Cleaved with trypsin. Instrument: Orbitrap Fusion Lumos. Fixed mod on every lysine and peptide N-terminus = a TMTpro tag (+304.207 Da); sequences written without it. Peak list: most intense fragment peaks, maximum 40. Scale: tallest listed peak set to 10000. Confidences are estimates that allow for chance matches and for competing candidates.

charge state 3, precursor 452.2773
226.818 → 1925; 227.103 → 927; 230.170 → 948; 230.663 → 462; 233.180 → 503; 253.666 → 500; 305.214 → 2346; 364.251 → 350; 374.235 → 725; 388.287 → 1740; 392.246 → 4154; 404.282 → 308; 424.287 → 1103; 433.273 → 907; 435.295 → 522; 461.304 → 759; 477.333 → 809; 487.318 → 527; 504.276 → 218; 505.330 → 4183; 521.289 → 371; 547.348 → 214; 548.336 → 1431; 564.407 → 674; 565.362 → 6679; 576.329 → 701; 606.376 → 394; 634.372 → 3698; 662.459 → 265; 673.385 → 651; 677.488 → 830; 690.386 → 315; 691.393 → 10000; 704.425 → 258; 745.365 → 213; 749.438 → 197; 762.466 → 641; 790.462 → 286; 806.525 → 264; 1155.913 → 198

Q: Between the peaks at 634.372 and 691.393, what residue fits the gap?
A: The residue matching the gap of 57.021 is glycine (G), residue mass 57.021.

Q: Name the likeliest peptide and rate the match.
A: SIEGVNK - confident

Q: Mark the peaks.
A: 565.362 y2 +NK, 392.246 b1 +S, 505.330 b2 +I, 634.372 b3 +E, 691.393 b4 +G, 790.462 b5 +V, 547.348 y2-H2O, 548.336 y2-NH3, 704.425 y4-NH3, 487.318 b2-H2O, 673.385 b4-H2O, 364.251 a1, 477.333 a2, 606.376 a3, 762.466 a5, 305.214 intact tag

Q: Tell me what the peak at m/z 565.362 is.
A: The signal at m/z 565.362 corresponds to y2, namely the last 2 residues (NK), charge 1+.